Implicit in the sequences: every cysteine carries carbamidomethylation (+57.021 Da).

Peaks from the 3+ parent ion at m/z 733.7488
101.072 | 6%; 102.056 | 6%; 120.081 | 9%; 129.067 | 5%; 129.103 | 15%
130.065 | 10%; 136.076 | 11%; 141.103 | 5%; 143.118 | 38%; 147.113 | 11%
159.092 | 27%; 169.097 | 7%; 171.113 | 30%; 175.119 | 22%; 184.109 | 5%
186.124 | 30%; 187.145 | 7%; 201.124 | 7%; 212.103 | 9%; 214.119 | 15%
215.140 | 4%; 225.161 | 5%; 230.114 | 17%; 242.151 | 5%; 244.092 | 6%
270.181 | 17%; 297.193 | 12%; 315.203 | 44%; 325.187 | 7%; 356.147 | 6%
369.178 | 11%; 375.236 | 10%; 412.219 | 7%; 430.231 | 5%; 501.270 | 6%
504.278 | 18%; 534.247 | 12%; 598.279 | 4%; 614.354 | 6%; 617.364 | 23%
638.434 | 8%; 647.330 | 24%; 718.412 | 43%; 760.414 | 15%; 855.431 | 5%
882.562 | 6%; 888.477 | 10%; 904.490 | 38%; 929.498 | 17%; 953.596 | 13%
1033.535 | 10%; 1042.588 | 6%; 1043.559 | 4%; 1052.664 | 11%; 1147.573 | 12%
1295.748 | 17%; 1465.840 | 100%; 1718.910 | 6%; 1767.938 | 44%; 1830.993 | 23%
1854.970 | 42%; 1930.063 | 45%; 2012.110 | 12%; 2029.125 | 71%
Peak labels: 175.119 y1 +R | 375.236 y3 +TV | 504.278 y4 +E | 617.364 y5 +I | 718.412 y6 +T | 904.490 y7 +W | 1033.535 y8 +E | 1147.573 y9 +N | 1830.993 y15 | 1930.063 y16 +V | 2029.125 y17 +V | 171.113 b2 +AV | 270.181 b3 +V | 638.434 b6 +VLR | 882.562 b8 +PF | 953.596 b9 +A | 1052.664 b10 +V | 1295.748 b12 +NE | 2012.110 y17-NH3 | 143.118 a2 | 186.124 int. VN-CO | 187.145 int. TI-CO | 201.124 int. TV | 214.119 int. VN | 215.140 int. TI | 244.092 int. NE | 102.056 Imm-E | 120.081 Imm-F | 159.092 Imm-W
Possible sequences:
1) AVVVLRPFAVNEWTIETVR, near certain
Elemental formula: C102H163N27O27 | Calculated mass: 2198.2212 Da | Intensity explained: 54% | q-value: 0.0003 | From protein: Nucleoside-diphosphate kinase (Tb10.6k15.3460, Q38AP0) | Taxon: Trypanosoma brucei | Precursor neutral mass: 2198.225 Da | Order not fixed by the main ion series: A1-V2, L5-R6, P7-F8, T17-V18

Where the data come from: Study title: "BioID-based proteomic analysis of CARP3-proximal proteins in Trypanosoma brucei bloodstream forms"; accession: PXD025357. The sample was taken from Trypanosoma brucei. Sample conditions: material: cells; time: bloodstream form. Digest: trypsin. For these measurements the instrument was Q Exactive. Fragment m/z values are singly charged equivalents where a charge could be assigned, and as recorded otherwise.